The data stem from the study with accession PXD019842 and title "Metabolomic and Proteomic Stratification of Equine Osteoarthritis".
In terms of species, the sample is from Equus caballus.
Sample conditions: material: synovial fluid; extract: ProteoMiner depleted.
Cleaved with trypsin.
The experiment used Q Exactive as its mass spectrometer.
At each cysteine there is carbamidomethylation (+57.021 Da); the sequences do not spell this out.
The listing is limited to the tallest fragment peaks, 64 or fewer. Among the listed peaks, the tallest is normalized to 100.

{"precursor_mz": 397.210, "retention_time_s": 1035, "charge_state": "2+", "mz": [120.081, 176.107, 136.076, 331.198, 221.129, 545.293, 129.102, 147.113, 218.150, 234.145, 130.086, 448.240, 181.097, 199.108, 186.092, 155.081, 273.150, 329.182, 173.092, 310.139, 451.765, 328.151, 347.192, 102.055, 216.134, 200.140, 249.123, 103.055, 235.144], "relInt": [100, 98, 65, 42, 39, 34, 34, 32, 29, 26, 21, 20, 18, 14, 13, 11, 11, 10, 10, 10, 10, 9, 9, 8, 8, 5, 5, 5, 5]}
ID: FTPTEAK [0.99]
PTMs: none
Calculated monoisotopic mass: 792.4018 Da
Bond coverage: 5 of 6
Protein match: Complement component C9 (C9, P48770)
Location: 243-249
Precursor neutral mass: 792.405 Da
Order not fixed by the main ion series: F1-T2
Ions assigned:
| m/z | ion |
|---|---|
| 147.113 | y1 |
| 218.150 | y2 |
| 347.192 | y3 |
| 448.240 | y4 |
| 545.293 | y5 |
| 273.150 | y5++ |
| 249.123 | b2 |
| 129.102 | y1-H2O |
| 130.086 | y1-NH3 |
| 200.140 | y2-H2O |
| 329.182 | y3-H2O |
| 221.129 | a2 |
| 181.097 | internal-TP-H2O |
| 199.108 | internal-TP |
| 310.139 | internal-PTE-H2O |
| 328.151 | internal-PTE |
| 102.055 | immonium E |
| 120.081 | immonium F |